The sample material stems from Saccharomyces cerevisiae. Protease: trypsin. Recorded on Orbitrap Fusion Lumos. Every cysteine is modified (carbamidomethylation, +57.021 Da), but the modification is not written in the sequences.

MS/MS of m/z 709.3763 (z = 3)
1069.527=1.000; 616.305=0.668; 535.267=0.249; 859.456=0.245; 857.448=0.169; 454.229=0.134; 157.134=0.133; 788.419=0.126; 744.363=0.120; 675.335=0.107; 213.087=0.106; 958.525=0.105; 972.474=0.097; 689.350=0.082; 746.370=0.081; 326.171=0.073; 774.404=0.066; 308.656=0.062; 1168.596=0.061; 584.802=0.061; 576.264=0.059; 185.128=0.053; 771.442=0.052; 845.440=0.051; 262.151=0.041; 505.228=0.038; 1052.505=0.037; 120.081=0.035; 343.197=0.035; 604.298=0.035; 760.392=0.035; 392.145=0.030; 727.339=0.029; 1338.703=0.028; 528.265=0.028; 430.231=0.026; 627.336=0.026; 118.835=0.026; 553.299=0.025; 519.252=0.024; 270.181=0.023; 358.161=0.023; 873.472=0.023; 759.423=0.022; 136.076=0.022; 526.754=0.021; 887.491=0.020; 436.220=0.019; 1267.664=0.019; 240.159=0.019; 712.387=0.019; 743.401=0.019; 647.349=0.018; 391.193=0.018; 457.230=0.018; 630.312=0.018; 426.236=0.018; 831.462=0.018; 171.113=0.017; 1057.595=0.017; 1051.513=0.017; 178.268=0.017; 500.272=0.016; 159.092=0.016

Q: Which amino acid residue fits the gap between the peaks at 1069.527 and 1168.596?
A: The gap is 99.069, which matches valine (V), residue mass 99.068.

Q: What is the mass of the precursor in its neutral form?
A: The neutral mass is 2125.107 Da, from (m/z − 1.00728) × 3.

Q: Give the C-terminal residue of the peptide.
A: Arginine, R.

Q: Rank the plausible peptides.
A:
#1 AIFDELVAVVPDLQPQESR [almost certain]

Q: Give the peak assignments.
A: imm. F = 120.081 | a2 = 157.134 | internal-VA = 171.113 | b2 = 185.128 | internal-PD = 213.087 | y2 = 262.151 | internal-VAV = 270.181 | y5++ = 308.656 | internal-PDL = 326.171 | internal-DEL = 358.161 | y3 = 391.193 | internal-FDE = 392.145 | internal-PDLQ = 454.229 | internal-DELV = 457.230 | internal-IFDE = 505.228 | y4 = 519.252 | y9-NH3++ = 526.754 | y9++ = 535.267 | b5 = 576.264 | y10++ = 584.802 | y5 = 616.305 | b6 = 689.350 | y6-NH3 = 727.339 | y6 = 744.363 | b7 = 788.419 | a8 = 831.462 | y7 = 857.448 | b8 = 859.456 | b9 = 958.525 | y8 = 972.474 | y9-H2O = 1051.513 | y9-NH3 = 1052.505 | b10 = 1057.595 | y9 = 1069.527 | y10 = 1168.596 | y11 = 1267.664 | y12 = 1338.703

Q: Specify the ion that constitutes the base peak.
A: The peak at m/z 1069.527 comes from y9, that is, the last 9 residues (PDLQPQESR), charge 1+.